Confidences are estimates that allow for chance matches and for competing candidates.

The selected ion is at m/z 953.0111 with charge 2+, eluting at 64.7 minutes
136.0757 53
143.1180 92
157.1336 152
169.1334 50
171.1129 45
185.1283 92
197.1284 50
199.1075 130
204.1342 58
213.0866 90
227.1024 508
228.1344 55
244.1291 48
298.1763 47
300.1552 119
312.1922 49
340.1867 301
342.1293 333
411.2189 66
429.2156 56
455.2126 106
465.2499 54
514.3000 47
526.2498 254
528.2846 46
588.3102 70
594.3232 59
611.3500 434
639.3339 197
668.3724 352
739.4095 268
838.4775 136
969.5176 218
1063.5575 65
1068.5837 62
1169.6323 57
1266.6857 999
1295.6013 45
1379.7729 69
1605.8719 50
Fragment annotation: {"y2 +GK": 204.1342, "y5 +PNV": 514.3000, "y6 +P": 611.3500, "y7 +G": 668.3724, "y8 +A": 739.4095, "y9 +V": 838.4775, "y10 +M": 969.5176, "y11 +V": 1068.5837, "y12 +T": 1169.6323, "y13 +P": 1266.6857, "y14 +L": 1379.7729, "y16 +PE": 1605.8719, "b2 +AI": 185.1283, "b3 +D": 300.1552, "b5 +PE": 526.2498, "b6 +L": 639.3339, "y6-NH3": 594.3232, "a2": 157.1336, "internal VA-CO": 143.1180, "internal VA": 171.1129, "internal PT": 199.1075, "internal DP": 213.0866, "internal PE": 227.1024, "internal VAG": 228.1344, "internal PTV": 298.1763, "internal LPT": 312.1922, "internal PEL": 340.1867, "internal DPE": 342.1293, "internal PTVM": 429.2156, "internal IDPE": 455.2126, "internal PTVMV": 528.2846}
What it could be:
1. AIDPELPTVMVAGPPNVGK (prob. 0.99)
Modifications: none | Calculated mass: 1904.0077 Da | Mass error: -0.0 ppm | Matched intensity: 92% | Backbone bonds with an ion: 13 of 18 | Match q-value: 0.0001 | Precursor neutral mass: 1904.008 Da | Order not fixed by the main ion series: A1-I2, P4-E5, P15-V17, G18-K19

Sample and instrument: The sample: organism: Metallosphaera javensis; material: whole cells; treatment: none (host monoculture). Digest: trypsin. The spectra come from Orbitrap Exploris 480, and fragmentation was by HCD.